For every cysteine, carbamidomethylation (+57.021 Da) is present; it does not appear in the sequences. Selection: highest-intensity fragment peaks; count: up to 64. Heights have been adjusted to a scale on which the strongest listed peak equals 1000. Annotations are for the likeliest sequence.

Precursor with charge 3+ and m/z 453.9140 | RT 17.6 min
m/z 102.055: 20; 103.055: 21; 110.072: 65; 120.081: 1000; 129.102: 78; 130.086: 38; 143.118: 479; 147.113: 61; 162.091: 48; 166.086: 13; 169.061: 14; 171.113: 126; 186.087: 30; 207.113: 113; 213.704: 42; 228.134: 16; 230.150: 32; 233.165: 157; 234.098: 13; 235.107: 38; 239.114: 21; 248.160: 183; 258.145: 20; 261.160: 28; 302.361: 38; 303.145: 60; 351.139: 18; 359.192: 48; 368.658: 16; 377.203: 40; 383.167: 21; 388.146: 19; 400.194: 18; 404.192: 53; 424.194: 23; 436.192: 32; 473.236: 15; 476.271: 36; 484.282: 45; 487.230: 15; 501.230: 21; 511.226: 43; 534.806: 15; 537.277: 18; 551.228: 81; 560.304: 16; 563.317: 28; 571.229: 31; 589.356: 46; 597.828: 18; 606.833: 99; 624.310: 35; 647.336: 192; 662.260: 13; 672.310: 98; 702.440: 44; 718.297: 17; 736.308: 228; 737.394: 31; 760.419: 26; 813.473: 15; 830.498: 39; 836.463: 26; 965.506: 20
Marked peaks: imm(F) (120.081) | y2 (248.160) | a2 (207.113) | y11(2+) (606.833) | y1-H2O (129.102) | imm(H) (110.072) | y1 (147.113) | y3-H2O (359.192) | y5 (589.356) | y8(2+) (484.282) | y6 (702.440) | y3 (377.203) | y7 (830.498) | y1-NH3 (130.086) | b2 (235.107) | y4 (476.271) | y2-H2O (230.150) | y10(2+) (563.317) | int GTHQ (424.194) | int SGTH (383.167) | int TH (239.114) | imm(E) (102.055) | y11-H2O(2+) (597.828) | y7-NH3 (813.473) | y9(2+) (534.806)
Best hit: FSGTHQIIVETK 0.50; FSGTHQILVETK 0.50

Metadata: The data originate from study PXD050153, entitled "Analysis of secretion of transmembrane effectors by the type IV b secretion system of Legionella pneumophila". organism=Legionella pneumophila. Protease for the digest: trypsin. Acquired on Q Exactive with HCD.